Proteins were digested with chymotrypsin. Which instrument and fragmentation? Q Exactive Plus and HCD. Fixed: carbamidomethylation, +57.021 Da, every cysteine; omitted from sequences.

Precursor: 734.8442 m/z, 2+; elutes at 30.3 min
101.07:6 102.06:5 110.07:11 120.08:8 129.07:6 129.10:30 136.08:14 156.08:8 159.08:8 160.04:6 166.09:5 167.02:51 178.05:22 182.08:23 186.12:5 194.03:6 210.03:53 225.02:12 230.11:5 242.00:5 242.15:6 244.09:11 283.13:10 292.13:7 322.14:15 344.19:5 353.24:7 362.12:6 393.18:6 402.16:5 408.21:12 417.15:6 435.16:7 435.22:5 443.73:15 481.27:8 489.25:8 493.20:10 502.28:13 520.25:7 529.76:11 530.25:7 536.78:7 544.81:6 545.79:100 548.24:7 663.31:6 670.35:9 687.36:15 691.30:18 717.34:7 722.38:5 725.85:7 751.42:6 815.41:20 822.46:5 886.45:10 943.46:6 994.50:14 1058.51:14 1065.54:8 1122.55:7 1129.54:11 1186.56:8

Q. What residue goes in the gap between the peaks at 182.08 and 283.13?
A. The interval measures 101.05 and matches threonine (T), residue mass 101.05.

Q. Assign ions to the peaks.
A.
Imm-Q 101.07
Imm-Y 136.08
y1 182.08
AGT internal 230.11
AGD internal 244.09
y2 283.13
y3-H2O 322.14
b7++ 344.19
y4-H2O 393.18
b8++ 408.21
b9-NH3++ 435.22
b9++ 443.73
b4 502.28
b11++ 529.76
b7 687.36
precursor-H2O++ 725.85
b8-CH4SO 751.42
b8 815.41
b9-CH4SO 822.46
b9 886.45
b11-CH4SO 994.50
b11 1058.51
b12-CH4SO 1065.54
b12 1129.54
b13 1186.56

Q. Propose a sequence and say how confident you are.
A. RM[Oxidation]VVGGAQAGDAGTY, probability 99%